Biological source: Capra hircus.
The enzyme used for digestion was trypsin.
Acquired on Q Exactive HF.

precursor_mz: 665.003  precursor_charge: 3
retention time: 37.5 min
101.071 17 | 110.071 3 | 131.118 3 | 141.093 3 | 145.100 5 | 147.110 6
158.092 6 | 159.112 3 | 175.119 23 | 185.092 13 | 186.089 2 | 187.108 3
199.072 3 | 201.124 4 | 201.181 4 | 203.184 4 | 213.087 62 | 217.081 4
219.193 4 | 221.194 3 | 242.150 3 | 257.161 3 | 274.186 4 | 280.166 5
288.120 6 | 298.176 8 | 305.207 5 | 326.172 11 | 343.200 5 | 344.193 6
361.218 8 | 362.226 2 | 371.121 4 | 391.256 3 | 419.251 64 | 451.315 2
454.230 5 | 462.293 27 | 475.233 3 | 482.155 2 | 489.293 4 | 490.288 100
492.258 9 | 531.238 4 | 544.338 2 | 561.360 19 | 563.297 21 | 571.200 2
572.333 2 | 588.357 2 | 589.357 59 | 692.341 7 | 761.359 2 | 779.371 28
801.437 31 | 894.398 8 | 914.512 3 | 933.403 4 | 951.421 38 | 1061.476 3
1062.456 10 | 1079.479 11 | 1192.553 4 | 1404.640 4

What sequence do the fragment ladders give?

The precursor at m/z 665.003, charge 3+, has a neutral mass of 1991.987 Da.

Series: y; read from: C-terminus; start: water plus a proton (19.018):
y1 175.119: +156.101 = R
y2 274.186: +99.067 = V
y3 361.218: +87.032 = S
y4 492.258: +131.040 = M
y5 563.297: +71.039 = A
y6 692.341: +129.044 = E
y7 779.371: +87.030 = S
y8 894.398: +115.027 = D
y9 951.421: +57.023 = G
y10 1079.479: +128.058 = Q
y11 1192.553: +113.074 = L/I
y13 1404.640: +212.087 = a gap consistent with D + P
Whole peptide (MH+) minus the last y ion: 588.35 = a gap consistent with Q + R, after taking off the terminal +304.21

b-ion ladder, read starting at the N-terminus, from a single proton (1.007):
b1 419.251: +418.244 = N with the terminal +304.21
b2 490.288: +71.037 = A
b3 589.357: +99.069 = V
b5 801.437: +212.080 = a gap consistent with D + P
b6 914.512: +113.075 = L/I

What the steps support is (+304.21)-NAV[212.080 Da]LQGDSEAMSVR; they leave the rest open. Read L as L or I.

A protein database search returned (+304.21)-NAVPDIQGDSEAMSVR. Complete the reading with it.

PD weighs 212.080, for the gap of 212.080.
The peptide's calculated mass is 1991.989 Da.

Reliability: 0.99
Annotation:
Imm-Q: 101.071
y1-NH3: 158.092
internal SV-CO: 159.112
y1: 175.119
internal PD-CO: 185.092
internal SV: 187.108
internal SE-H2O: 199.072
internal PD: 213.087
internal SE: 217.081
internal IQ: 242.150
y2-NH3: 257.161
y2: 274.186
internal SEA: 288.120
internal PDI: 326.172
y3-NH3: 344.193
y3: 361.218
a1: 391.256
b1: 419.251
internal PDIQ: 454.230
a2: 462.293
y4-NH3: 475.233
b2: 490.288
y4: 492.258
y10-H2O^2: 531.238
a3: 561.360
y5: 563.297
b3-NH3: 572.333
b3: 589.357
y6: 692.341
y7-H2O: 761.359
y7: 779.371
b5: 801.437
y8: 894.398
b6: 914.512
y9-H2O: 933.403
y9: 951.421
y10-H2O: 1061.476
y10-NH3: 1062.456
y10: 1079.479
y11: 1192.553
y13: 1404.640